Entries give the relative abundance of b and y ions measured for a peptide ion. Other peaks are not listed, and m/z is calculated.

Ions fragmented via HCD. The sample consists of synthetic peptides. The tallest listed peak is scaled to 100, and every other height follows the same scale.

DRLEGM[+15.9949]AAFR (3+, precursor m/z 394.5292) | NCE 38
571.28 <52> b5
514.26 <19> b4
464.26 <32> y4
393.22 <34> y3
385.22 <11> b3
322.19 <26> y2
272.14 <20> b2
175.12 <100> y1

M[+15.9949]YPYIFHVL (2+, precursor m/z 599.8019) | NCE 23
1067.50 <1> b8
1051.56 <3> y8
968.43 <3> b7
888.50 <100> y7
831.37 <1> b6
791.45 <5> y6
684.31 <3> b5
628.38 <4> y5
571.22 <1> b4
534.25 <9> b8 2+
526.28 <1> y8 2+
515.30 <7> y4
484.72 <5> b7 2+
444.75 <22> y7 2+
408.16 <2> b3
368.23 <4> y3
311.11 <38> b2
231.17 <2> y2
132.10 <1> y1

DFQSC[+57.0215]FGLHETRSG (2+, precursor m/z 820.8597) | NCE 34
1250.56 <69> y11
1163.53 <35> y10
1003.50 <59> y9
856.43 <100> y8
799.41 <23> y7
686.32 <92> y6
625.78 <17> y11 2+
582.27 <21> y10 2+
549.26 <43> y5
502.25 <12> y9 2+
478.19 <12> b4
420.22 <78> y4
391.16 <44> b3
319.17 <14> y3
263.10 <47> b2
163.07 <7> y2

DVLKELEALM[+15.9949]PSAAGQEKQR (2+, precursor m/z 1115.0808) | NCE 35
1071.55 <100> y10
974.50 <7> y9
898.49 <9> b8
887.47 <16> y8
827.45 <8> b7
816.43 <17> y7
745.40 <20> y6
698.41 <19> b6
688.37 <5> y5
585.32 <63> b5
560.32 <10> y4
456.28 <11> b4
431.27 <37> y3
328.19 <27> b3
303.18 <13> y2
215.10 <92> b2
175.12 <59> y1

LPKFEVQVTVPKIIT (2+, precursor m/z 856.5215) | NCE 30
1501.90 <6> y13
1373.80 <8> y12
1226.74 <6> y11
1141.66 <100> b10
1042.59 <19> b9
998.62 <8> y9
941.55 <27> b8
870.57 <5> y8
842.48 <17> b7
799.98 <15> y14 2+
796.99 <33> b14 2+
771.50 <6> y7
740.45 <90> b13 2+
714.42 <28> b6
683.91 <26> b12 2+
670.45 <4> y6
615.35 <17> b5
571.38 <85> y5
486.31 <18> b4
339.24 <71> b3
233.15 <6> y2
211.14 <19> b2
120.07 <8> y1

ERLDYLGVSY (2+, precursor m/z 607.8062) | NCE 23
1033.53 <14> b9
946.50 <62> b8
847.43 <19> b7
790.41 <12> b6
701.35 <1> y6
677.33 <3> b5
538.29 <2> y5
517.27 <17> b9 2+
514.26 <2> b4
473.75 <12> b8 2+
425.20 <4> y4
424.22 <5> b7 2+
399.24 <1> b3
395.71 <1> b6 2+
368.18 <2> y3
286.15 <1> b2
269.11 <100> y2
182.08 <26> y1

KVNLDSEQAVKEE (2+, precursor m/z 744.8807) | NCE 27
1360.66 <11> y12
1261.59 <25> y11
1212.66 <9> b11
1147.55 <5> y10
1084.56 <100> b10
1034.46 <18> y9
985.49 <46> b9
919.44 <20> y8
914.46 <16> b8
832.40 <3> y7
786.40 <11> b7
703.36 <8> y6
680.83 <3> y12 2+
671.35 <94> b12 2+
657.36 <11> b6
606.83 <3> b11 2+
575.30 <14> y5
570.32 <26> b5
542.79 <4> b10 2+
504.27 <16> y4
493.25 <10> b9 2+
457.73 <5> b8 2+
455.30 <12> b4
405.20 <97> y3
342.21 <7> b3
277.10 <8> y2
228.17 <26> b2

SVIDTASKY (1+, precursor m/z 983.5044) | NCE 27
797.40 <26> y7
684.32 <30> y6
674.34 <39> b7
587.30 <38> b6
569.29 <100> y5
516.27 <41> b5
468.25 <36> y4
415.22 <19> b4
397.21 <51> y3
310.18 <38> y2
300.19 <8> b3
187.11 <17> b2

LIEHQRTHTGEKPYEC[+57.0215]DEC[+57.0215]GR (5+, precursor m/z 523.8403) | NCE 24
796.27 <3> y6
742.01 <30> b18 3+
721.79 <2> y11 2+
698.99 <100> b17 3+
660.65 <16> b16 3+
636.24 <11> y5
607.31 <18> b15 3+
564.29 <2> b14 3+
534.22 <4> y13 3+
521.21 <25> y4
508.28 <10> b8 2+
477.59 <2> b12 3+
398.64 <4> y6 2+
392.17 <99> y3
372.87 <1> b9 3+
318.62 <4> y5 2+
261.11 <2> y4 2+
232.14 <38> y2
227.18 <12> b2
196.59 <10> y3 2+
175.12 <2> y1

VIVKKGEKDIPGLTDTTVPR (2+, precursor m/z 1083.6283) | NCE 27
1895.08 <4> b18
1726.93 <10> y16
1598.84 <34> y15
1593.92 <15> b15
1541.82 <6> y14
1412.77 <17> y13
1284.68 <23> y12
1169.65 <39> y11
1110.69 <62> b10
1056.57 <100> y10
997.60 <33> b9
977.55 <29> y18 2+
959.52 <6> y9
928.02 <31> y17 2+
882.58 <18> b8
863.97 <27> y16 2+
789.41 <6> y7
754.48 <19> b7
688.36 <5> y6
625.44 <7> b6
573.34 <37> y5
568.42 <30> b5
440.32 <4> b4
312.23 <11> b3
272.17 <16> y2
213.16 <19> b2
175.12 <3> y1

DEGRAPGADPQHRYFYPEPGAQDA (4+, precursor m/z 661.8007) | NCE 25
1156.53 <9> b21 2+
1121.01 <3> b20 2+
1043.97 <46> b18 2+
979.45 <2> b17 2+
930.92 <29> b16 2+
869.37 <27> b9
852.38 <19> b23 3+
849.39 <10> b15 2+
814.04 <30> b22 3+
771.35 <65> b21 3+
747.68 <95> b20 3+
728.67 <10> b19 3+
696.32 <100> b18 3+
694.33 <3> b13 2+
653.30 <9> b17 3+
620.95 <16> b16 3+
566.60 <3> b15 3+
558.25 <10> y6
463.22 <2> b13 3+
435.19 <1> b9 2+
333.14 <9> y3
245.08 <2> b2
205.08 <57> y2

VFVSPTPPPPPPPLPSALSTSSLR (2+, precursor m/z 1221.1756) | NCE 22
1912.05 <7> y19
1713.95 <26> y17
1616.90 <8> y16
1520.85 <4> b15
1519.85 <4> y15
1423.80 <7> b14
1422.80 <3> y14
1019.56 <7> b10
1018.55 <8> y10
956.53 <26> y19 2+
922.50 <4> b9
906.01 <5> y18 2+
857.48 <100> y17 2+
825.45 <7> b8
808.95 <3> y16 2+
760.43 <10> y15 2+
728.40 <54> b7
650.35 <4> y6
530.30 <23> b5
288.20 <2> y2
175.12 <3> y1

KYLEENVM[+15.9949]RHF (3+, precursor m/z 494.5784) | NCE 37
1190.56 <5> y9
1077.48 <31> y8
1023.48 <5> b8
948.44 <29> y7
876.45 <3> b7
819.39 <27> y6
777.38 <19> b6
705.35 <28> y5
677.32 <25> y10 2+
663.33 <24> b5
606.28 <85> y4
595.78 <38> y9 2+
590.29 <3> b9 2+
539.24 <31> y8 2+
534.29 <27> b4
474.72 <19> y7 2+
459.25 <73> y3
410.20 <11> y6 2+
405.25 <22> b3
353.18 <17> y5 2+
303.64 <5> y4 2+
303.15 <70> y2
292.17 <21> b2
166.09 <100> y1

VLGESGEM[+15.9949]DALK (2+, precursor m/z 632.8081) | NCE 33
1165.54 <8> y11
1052.46 <100> y10
1005.42 <1> b10
995.43 <10> y9
934.38 <1> b9
866.39 <49> y8
779.36 <24> y7
722.34 <4> y6
593.30 <12> y5
583.27 <7> y11 2+
526.73 <1> y10 2+
498.22 <1> y9 2+
486.26 <1> b5
446.26 <10> y4
433.70 <6> y8 2+
399.22 <4> b4
390.18 <2> y7 2+
331.23 <13> y3
270.18 <23> b3
260.20 <7> y2
213.16 <63> b2
147.11 <11> y1